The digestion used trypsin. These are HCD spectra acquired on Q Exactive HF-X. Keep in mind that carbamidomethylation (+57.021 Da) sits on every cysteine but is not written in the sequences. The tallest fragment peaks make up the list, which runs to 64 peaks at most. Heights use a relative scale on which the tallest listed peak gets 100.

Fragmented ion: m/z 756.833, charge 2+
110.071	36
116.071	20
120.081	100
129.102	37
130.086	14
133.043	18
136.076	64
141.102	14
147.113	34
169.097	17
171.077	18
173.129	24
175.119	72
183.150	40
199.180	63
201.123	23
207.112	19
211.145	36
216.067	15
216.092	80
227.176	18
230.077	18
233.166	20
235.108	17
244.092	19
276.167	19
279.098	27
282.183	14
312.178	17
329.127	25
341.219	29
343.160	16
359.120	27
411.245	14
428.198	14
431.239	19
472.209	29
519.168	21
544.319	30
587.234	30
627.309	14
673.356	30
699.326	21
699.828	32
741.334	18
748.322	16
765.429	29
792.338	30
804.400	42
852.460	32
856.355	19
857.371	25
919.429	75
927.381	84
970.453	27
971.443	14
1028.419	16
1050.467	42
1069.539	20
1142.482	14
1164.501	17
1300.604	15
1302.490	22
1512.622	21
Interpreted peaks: y1 +R = 175.119; y3 +QQ = 431.239; y4 +L = 544.319; y5 +E = 673.356; y6 +M = 804.400; y7 +D = 919.429; y8 +M = 1050.467; y9 +N = 1164.501; b2 +FS = 235.108; a2 = 207.112; prec-NH3^2 = 748.322; immonium F = 120.081
Top hit: FSNNMDMELQQR (confidence 0.99)
Modified residues: none
Calculated mass: 1511.6497 Da
Bond coverage: 9 of 11
Measured neutral mass: 1511.651 Da
Residues whose order the peaks leave open: F1-S2
Looks chimeric with: ILDNEVAPICNTPQDDCHR (3+, m/z 756.35): b2 = 227.176; y2 = 312.178; y3 = 472.209; y4 = 587.234; y8 = 1028.419; y10 = 1302.490; y12 = 1512.622